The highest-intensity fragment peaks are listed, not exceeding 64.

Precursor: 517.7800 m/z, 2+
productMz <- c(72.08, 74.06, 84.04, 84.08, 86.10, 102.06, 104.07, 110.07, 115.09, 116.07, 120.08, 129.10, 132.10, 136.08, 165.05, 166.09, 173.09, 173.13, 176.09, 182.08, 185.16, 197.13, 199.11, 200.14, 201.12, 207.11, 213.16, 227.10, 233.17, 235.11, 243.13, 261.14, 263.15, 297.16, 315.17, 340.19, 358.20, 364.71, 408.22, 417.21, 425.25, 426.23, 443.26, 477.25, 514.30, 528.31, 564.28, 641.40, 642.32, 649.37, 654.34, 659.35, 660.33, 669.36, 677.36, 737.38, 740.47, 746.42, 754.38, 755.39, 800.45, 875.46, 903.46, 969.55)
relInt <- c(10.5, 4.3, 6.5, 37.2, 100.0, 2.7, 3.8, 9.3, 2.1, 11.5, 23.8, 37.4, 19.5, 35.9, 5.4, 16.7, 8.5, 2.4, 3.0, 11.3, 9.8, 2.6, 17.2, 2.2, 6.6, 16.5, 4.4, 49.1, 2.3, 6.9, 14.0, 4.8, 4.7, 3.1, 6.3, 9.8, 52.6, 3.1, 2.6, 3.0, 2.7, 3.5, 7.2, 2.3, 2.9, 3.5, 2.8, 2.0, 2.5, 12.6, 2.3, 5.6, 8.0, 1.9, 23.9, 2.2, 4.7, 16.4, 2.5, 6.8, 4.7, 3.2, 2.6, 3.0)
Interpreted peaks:
m/z 84.04: E-H2O immonium
m/z 84.08: K-NH3 immonium
m/z 86.10: L/I immonium
m/z 102.06: E immonium
m/z 132.10: y1
m/z 136.08: Y immonium
m/z 173.13: SL-CO internal
m/z 199.11: PE-CO internal
m/z 200.14: AK internal
m/z 201.12: SL internal
m/z 207.11: a2
m/z 227.10: PE internal
m/z 235.11: b2
m/z 243.13: y2-H2O
m/z 261.14: y2
m/z 297.16: NSL-H2O internal
m/z 315.17: NSL internal
m/z 340.19: y3-H2O
m/z 358.20: y3
m/z 443.26: KNSL internal
m/z 477.25: b4
m/z 564.28: b5
m/z 649.37: a6
m/z 659.35: b6-H2O
m/z 660.33: b6-NH3
m/z 677.36: b6
m/z 800.45: y7
m/z 875.46: a8
m/z 903.46: b8
Best hit: YAKNSLPEL
Confidence: 99%
Not ruled out: none in contention
Mods: none; Calculated mass: 1033.5444 Da; Matched intensity: 66%; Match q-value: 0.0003; Protein's organism: Homo sapiens; Neutral mass: 1033.545 Da

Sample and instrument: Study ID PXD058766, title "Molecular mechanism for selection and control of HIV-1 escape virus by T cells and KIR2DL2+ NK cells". Species listed for the study: Homo sapiens and Human immunodeficiency virus 1. Experimental condition: strain: CD4.221-C*12:02; material: B lymphoblastoid cells; treatment: HIV-1 NL4-3 PolV472A infection; genotype: virus Pol V472A mutant; time: 3 days post infection; extract: HLA class I peptides (W6/32 immunoprecipitation); fraction: even fraction pool. The peptides were measured without protease digestion. The mass spectrometer was Q Exactive HF.